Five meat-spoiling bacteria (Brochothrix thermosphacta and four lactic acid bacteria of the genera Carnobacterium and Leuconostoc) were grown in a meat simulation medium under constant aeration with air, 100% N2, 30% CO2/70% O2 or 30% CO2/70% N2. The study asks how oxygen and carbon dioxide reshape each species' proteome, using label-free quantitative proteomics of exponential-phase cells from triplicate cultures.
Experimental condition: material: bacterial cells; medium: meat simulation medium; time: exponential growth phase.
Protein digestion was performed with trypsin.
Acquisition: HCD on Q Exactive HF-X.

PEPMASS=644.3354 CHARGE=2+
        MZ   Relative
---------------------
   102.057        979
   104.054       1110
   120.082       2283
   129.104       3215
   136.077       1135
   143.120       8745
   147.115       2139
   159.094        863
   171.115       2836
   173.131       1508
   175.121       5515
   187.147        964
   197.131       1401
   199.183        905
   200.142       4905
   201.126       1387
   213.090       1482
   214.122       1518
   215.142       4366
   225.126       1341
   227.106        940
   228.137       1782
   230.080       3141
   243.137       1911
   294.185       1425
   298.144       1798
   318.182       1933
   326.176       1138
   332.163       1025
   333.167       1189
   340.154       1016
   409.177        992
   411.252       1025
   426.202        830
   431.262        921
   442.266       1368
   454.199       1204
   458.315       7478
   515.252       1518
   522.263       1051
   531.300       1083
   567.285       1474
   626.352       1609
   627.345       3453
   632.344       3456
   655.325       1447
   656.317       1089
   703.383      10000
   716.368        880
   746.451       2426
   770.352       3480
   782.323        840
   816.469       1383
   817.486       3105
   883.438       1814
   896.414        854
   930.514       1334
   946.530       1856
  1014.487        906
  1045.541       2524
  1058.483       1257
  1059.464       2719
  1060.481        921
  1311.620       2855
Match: ELDNIATNLER
P(correct): 0.90
Molecular formula: C53H90N16O21
Bonds covered: 7 of 10
Order taken from the database: E1-L2, N8-E10
Fragment ions: {"y1 +R": 175.121, "y4 +NLE": 531.300, "y5 +T": 632.344, "y6 +A": 703.383, "y7 +I": 816.469, "y8 +N": 930.514, "y9 +D": 1045.541, "b2 +EL": 243.137, "b2-H2O": 225.126, "b3-H2O": 340.154, "b4-H2O": 454.199, "b5-H2O": 567.285, "a1": 102.057, "a2": 215.142}